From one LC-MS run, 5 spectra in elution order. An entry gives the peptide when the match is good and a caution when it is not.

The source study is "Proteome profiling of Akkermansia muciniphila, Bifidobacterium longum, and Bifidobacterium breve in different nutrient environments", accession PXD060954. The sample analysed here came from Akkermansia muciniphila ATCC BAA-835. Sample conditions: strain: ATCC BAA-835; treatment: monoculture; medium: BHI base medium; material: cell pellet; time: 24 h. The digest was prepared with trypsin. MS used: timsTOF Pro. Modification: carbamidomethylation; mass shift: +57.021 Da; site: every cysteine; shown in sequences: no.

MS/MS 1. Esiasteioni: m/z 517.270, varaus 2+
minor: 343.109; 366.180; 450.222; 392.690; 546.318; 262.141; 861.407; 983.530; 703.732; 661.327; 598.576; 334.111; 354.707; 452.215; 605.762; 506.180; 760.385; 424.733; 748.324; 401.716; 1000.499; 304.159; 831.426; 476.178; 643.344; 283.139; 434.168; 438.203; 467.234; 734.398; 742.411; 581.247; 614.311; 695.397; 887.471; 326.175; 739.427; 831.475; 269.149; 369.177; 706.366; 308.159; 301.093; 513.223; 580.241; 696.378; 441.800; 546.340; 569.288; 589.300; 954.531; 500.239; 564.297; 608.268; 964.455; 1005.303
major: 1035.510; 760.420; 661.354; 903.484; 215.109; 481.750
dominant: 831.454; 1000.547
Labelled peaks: no ion series assigned
Assignment: no peptide assigned

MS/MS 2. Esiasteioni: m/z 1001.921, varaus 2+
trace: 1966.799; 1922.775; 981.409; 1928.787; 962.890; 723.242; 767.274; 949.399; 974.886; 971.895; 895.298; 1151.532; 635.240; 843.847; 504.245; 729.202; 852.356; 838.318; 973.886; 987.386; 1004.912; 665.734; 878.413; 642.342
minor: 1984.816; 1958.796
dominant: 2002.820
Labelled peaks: no ion series assigned
Assignment: none found

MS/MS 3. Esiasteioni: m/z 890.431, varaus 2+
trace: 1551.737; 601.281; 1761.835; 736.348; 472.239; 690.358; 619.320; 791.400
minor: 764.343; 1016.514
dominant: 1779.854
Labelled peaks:
ion	m/z
b4	472.239
b5 +E	601.281
parent	1779.854
Assignment: KDDLEQFDLVVGMDR
Estimated confidence: 0.60
Competing matches: something else 0.40

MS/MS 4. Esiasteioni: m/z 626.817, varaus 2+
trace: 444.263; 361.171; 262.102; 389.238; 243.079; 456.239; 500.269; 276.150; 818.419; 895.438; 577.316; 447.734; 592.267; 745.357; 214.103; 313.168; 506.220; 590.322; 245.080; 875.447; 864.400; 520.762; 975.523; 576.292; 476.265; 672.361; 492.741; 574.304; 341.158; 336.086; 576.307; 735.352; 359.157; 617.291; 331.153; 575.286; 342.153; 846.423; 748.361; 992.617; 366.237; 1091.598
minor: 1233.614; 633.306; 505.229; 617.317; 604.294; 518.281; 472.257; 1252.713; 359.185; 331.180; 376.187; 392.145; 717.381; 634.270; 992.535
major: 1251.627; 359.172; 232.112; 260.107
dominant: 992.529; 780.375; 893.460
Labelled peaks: no ion series assigned
Assignment: not identified

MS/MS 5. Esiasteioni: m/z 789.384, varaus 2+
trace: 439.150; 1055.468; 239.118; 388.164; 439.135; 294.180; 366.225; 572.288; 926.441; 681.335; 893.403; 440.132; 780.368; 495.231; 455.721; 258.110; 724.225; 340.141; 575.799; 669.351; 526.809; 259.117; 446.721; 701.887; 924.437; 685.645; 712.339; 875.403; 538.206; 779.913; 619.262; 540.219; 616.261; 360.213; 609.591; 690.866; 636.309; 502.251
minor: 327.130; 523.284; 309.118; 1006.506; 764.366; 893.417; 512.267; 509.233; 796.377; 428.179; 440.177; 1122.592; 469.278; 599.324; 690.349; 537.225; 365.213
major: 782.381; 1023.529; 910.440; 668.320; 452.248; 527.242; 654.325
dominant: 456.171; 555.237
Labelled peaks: no ion series assigned
Assignment: unknown